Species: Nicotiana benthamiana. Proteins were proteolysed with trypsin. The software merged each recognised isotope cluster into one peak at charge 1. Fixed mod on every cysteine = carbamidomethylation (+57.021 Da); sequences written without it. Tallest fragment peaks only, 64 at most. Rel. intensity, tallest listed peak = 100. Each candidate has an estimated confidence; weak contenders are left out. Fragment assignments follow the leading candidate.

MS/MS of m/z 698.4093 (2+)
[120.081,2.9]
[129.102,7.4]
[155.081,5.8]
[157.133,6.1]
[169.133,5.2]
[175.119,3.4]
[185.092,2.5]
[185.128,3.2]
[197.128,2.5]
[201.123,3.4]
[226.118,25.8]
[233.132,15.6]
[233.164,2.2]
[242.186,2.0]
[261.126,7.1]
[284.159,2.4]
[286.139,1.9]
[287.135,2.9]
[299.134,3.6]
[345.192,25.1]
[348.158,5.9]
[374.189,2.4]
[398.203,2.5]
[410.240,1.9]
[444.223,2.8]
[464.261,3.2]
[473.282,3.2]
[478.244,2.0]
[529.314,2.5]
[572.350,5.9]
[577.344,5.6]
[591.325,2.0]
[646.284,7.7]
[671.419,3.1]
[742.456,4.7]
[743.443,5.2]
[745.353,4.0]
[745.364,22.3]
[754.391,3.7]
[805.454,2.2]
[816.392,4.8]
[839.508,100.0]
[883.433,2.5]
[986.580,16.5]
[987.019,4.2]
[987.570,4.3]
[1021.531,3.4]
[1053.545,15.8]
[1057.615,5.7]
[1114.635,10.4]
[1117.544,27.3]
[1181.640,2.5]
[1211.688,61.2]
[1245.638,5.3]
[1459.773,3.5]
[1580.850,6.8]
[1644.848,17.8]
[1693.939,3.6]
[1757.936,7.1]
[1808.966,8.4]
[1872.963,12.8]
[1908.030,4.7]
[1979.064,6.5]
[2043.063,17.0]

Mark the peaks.
120.081 (immonium F); 155.081 (internal PG); 157.133 (a2+); 175.119 (y1+); 185.128 (b2+); 226.118 (internal PGA); 410.240 (b5+); 473.282 (y5+); 529.314 (y11++); 572.350 (y6+); 671.419 (y7+); 742.456 (y8+); 839.508 (y9+); 986.580 (y10+); 1057.615 (y11+); 1114.635 (y12+); 1211.688 (y13+)

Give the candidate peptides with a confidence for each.
ALPGAFPAVVAGAVR
Confidence: 0.99
Alternative assignments: none in contention

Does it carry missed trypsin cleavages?
It has none.